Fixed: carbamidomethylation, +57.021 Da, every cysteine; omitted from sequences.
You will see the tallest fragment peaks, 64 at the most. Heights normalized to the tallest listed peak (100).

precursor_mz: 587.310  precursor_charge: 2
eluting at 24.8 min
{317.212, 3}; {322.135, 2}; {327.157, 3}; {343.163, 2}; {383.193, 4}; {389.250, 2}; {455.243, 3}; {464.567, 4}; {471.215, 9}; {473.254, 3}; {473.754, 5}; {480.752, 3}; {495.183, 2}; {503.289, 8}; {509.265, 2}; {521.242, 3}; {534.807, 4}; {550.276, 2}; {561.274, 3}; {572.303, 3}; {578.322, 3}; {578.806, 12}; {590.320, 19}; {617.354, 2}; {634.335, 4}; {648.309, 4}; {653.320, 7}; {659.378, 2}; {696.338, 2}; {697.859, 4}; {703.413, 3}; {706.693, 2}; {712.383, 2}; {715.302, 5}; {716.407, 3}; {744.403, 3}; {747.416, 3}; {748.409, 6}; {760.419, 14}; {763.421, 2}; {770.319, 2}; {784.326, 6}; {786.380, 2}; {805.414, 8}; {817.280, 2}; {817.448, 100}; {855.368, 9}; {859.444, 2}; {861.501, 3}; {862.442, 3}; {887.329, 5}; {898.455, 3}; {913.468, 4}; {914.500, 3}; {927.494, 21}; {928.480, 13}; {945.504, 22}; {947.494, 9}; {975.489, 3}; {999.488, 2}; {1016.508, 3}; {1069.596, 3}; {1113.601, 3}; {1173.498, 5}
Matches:
1) DIQGGISNLTR (prob. 0.99)
Mods: none | Molecular formula: C48H84N16O18 | Explained intensity: 55% | Bond coverage: 8 of 10 | Source protein: 2-oxoglutarate reductase (PDIGIT_LOCUS6385, A0A9W4UEP3) | Position in protein: 7-17 | Stretches of unproven order: D1-I2, T10-R11
Explained peaks:
389.25 → y3+
471.22 → b5+
473.25 → y9++
503.29 → y4+
572.30 → y5-H2O+
590.32 → y5+
653.32 → b7-H2O+
760.42 → y7+
817.45 → y8+
898.46 → b9+
927.49 → y9-H2O+
928.48 → y9-NH3+
945.50 → y9+

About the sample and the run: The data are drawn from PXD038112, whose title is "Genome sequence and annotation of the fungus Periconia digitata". Organism(s): Periconia digitata. The sample: strain: Y3 (CNCM I-4278); material: mycelium. Proteins were cut into peptides with trypsin. What were the spectra measured on? timsTOF Pro.